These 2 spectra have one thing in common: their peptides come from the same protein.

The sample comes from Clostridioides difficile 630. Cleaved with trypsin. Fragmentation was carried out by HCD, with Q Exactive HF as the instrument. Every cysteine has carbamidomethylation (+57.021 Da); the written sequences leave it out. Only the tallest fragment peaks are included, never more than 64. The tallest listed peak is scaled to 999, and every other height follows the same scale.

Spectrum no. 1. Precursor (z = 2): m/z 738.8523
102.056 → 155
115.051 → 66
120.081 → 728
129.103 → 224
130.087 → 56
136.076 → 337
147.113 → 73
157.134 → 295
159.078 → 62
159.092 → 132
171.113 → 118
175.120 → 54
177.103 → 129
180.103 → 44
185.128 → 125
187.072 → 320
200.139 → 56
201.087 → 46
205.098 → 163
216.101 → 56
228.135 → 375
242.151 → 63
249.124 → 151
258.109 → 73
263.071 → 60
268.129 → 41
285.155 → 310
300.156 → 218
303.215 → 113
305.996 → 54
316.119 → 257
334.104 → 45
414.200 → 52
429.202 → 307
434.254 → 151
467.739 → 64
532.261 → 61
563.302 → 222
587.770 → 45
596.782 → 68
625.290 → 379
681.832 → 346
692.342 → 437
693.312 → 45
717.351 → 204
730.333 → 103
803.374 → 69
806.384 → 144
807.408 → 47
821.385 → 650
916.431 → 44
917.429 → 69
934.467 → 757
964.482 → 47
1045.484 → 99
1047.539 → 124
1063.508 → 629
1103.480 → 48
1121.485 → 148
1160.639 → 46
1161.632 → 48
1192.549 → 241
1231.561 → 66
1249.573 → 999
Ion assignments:
m/z 147.113: y1 +K
m/z 303.215: y2 +R
m/z 434.254: y3 +M
m/z 563.302: y4 +E
m/z 692.342: y5 +E
m/z 821.385: y6 +E
m/z 934.467: y7 +L
m/z 467.739: y7(2+)
m/z 1063.508: y8 +E
m/z 532.261: y8(2+)
m/z 1192.549: y9 +E
m/z 596.782: y9(2+)
m/z 1249.573: y10 +G
m/z 625.290: y10(2+)
m/z 681.832: y11(2+) +I
m/z 115.051: b1 +[+43.0058]-A
m/z 228.135: b2 +I
m/z 285.155: b3 +G
m/z 414.200: b4 +E
m/z 129.103: y1-H2O
m/z 130.087: y1-NH3
m/z 803.374: y6-H2O
m/z 917.429: y7-NH3
m/z 1045.484: y8-H2O
m/z 587.770: y9-H2O(2+)
m/z 1231.561: y10-H2O
m/z 200.139: a2
m/z 730.333: precursor-NH3(2+)
m/z 159.078: GE-CO internal
m/z 171.113: IG internal
m/z 187.072: GE internal
m/z 300.156: IGE internal
m/z 429.202: IGEE internal
m/z 102.056: imm(E)
Match: [+43.0058]-AIGEELEEEMRK - highly likely

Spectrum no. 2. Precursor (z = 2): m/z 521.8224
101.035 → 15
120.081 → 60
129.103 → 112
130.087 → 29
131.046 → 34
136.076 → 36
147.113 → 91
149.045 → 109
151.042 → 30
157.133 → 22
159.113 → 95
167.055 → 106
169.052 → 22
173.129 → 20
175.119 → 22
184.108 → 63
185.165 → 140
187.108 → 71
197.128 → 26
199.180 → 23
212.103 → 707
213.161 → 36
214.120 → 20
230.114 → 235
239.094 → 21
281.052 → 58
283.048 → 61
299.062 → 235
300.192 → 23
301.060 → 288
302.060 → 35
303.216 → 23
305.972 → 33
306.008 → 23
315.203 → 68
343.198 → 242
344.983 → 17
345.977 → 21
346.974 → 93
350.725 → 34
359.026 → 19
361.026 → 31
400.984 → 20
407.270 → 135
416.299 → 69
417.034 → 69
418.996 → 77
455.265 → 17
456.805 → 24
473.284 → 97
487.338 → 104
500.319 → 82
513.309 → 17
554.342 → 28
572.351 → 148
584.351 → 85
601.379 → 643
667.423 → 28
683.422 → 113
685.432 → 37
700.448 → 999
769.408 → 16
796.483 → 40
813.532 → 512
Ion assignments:
m/z 147.113: y1 +K
m/z 303.216: y2 +R
m/z 416.299: y3 +L
m/z 487.338: y4 +A
m/z 601.379: y5 +N
m/z 700.448: y6 +V
m/z 350.725: y6(2+)
m/z 813.532: y7 +I
m/z 407.270: y7(2+)
m/z 456.805: y8(2+) +V
m/z 131.046: b1 +[+43.0058]-S
m/z 230.114: b2 +V
m/z 343.198: b3 +I
m/z 129.103: y1-H2O
m/z 130.087: y1-NH3
m/z 584.351: y5-NH3
m/z 683.422: y6-NH3
m/z 212.103: b2-H2O
m/z 315.203: a3
m/z 513.309: precursor-NH3(2+)
m/z 185.165: VI-CO internal
m/z 213.161: VI internal
m/z 214.120: VN internal
Match: [+43.0058]-SVIVNALRK - highly likely

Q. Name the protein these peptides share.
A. Global transcriptional regulator CodY (codY, Q18BE1).

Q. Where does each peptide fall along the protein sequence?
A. AIGEELEEEMRK (158-169), SVIVNALRK (216-224).

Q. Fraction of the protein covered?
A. The peptides include 21 of the 261 residues of the protein (8%).